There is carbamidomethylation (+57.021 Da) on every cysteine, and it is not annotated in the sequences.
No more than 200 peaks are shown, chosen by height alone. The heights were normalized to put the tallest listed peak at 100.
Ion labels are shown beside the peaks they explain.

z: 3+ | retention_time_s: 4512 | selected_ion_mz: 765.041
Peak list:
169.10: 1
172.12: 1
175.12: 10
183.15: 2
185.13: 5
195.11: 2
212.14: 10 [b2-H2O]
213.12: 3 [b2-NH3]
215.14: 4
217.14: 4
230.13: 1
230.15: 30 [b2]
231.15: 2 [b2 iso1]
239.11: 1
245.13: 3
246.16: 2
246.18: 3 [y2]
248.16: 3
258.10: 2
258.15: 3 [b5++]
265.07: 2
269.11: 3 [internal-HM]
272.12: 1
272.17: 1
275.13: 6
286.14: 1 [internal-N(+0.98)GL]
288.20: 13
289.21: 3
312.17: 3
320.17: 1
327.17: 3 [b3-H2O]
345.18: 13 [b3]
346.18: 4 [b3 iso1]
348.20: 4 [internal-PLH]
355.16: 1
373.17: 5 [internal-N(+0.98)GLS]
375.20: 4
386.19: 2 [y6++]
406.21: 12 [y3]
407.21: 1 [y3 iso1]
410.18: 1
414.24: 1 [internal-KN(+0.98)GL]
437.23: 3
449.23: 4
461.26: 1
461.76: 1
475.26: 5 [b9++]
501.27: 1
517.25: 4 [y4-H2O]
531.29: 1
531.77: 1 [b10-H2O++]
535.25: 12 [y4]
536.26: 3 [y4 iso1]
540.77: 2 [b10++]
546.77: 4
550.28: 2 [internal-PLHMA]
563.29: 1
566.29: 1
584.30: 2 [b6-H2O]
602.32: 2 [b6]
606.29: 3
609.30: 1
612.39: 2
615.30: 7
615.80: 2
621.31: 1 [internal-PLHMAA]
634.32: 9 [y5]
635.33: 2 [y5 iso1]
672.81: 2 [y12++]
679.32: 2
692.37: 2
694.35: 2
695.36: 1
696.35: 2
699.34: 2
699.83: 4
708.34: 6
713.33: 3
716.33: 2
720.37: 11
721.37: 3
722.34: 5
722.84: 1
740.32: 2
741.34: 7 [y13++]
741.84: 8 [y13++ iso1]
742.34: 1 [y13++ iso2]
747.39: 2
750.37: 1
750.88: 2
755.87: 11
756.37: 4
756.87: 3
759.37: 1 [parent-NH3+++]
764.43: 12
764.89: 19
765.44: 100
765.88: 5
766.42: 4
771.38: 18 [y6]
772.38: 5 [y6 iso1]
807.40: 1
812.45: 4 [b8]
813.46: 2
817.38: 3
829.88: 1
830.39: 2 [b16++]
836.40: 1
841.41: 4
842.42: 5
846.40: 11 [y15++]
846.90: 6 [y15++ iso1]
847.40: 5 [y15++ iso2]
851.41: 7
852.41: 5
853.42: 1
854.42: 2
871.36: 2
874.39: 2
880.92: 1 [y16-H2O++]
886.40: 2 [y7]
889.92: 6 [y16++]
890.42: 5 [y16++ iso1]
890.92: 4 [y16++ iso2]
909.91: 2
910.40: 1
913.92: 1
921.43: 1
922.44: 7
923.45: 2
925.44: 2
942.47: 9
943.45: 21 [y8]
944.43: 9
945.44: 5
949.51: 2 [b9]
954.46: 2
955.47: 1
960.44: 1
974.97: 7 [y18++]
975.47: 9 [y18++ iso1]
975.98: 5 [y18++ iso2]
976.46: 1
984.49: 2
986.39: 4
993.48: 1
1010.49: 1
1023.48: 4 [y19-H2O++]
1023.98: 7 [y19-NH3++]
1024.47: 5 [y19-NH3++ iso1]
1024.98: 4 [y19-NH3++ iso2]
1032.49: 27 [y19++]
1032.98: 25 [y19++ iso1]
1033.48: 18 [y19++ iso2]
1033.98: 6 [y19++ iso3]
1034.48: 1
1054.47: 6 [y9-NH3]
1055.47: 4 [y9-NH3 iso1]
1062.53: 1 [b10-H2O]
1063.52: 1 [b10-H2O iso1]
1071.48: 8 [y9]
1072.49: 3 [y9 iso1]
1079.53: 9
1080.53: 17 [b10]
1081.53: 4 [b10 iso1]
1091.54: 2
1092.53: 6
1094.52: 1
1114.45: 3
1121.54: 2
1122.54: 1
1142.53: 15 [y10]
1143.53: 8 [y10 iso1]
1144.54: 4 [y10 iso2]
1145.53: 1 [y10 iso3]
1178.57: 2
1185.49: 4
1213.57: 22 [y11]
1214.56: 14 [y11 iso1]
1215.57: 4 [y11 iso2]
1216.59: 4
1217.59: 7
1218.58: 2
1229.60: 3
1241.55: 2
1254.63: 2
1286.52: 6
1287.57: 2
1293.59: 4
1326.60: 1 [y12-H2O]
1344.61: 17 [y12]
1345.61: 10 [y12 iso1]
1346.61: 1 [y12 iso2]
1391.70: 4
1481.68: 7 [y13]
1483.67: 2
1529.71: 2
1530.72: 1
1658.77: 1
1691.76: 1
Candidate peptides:
* TKN(+0.98)GLSPLHMAAQGDHVECVK (prob. 99%)
Modified residues: deamidation on N3; Share of listed intensity explained: 52%; Bond coverage: 16 of 20; From protein: Ankyrin-2 (Ank2, Q8C8R3); Measured neutral mass: 2292.101 Da

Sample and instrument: The sample was obtained from Mus musculus. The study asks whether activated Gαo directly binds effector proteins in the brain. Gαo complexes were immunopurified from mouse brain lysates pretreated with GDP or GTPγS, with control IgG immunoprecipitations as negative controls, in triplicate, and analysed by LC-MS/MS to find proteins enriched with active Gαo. The sample: material: whole brain lysate immunoprecipitate; treatment: control IgG IP; extract: gel plug in-gel tryptic digest. enzyme=trypsin. Source instrument: Q Exactive Plus.